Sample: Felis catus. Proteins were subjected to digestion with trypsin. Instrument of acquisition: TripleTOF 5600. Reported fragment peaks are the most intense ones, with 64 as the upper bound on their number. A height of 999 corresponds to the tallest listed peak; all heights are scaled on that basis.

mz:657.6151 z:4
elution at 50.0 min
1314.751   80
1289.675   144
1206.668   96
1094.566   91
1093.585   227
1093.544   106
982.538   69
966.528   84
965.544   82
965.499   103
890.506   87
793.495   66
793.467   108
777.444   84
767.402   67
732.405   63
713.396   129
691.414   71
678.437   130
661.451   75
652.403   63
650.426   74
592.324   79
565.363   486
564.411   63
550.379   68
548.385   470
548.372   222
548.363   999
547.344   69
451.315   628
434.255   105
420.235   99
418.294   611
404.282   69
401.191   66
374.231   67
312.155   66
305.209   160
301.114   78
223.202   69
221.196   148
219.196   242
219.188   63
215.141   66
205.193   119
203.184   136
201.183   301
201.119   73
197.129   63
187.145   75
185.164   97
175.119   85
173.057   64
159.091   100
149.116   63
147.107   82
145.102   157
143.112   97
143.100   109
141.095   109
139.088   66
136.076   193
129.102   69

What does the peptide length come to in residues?
Peptide length = 18 residues.

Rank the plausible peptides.
[iTRAQ8plex]-LFLDGDQLTLADC[Carbamidomethyl]SLLPK[iTRAQ8plex]
Match confidence: 0.99
Other possibilities: none close

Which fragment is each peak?
301.114 → int GDQ
305.209 → tag ion
418.294 → b1
451.315 → y1
547.344 → b2-H2O
548.372 → y2
565.363 → b2
661.451 → y3
678.437 → b3
793.467 → b4
965.544 → b6
1093.585 → b7
1206.668 → b8
1289.675 → b9-H2O

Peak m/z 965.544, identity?
m/z 965.544 represents b6, namely the first 6 residues (LFLDGD), charge 1+.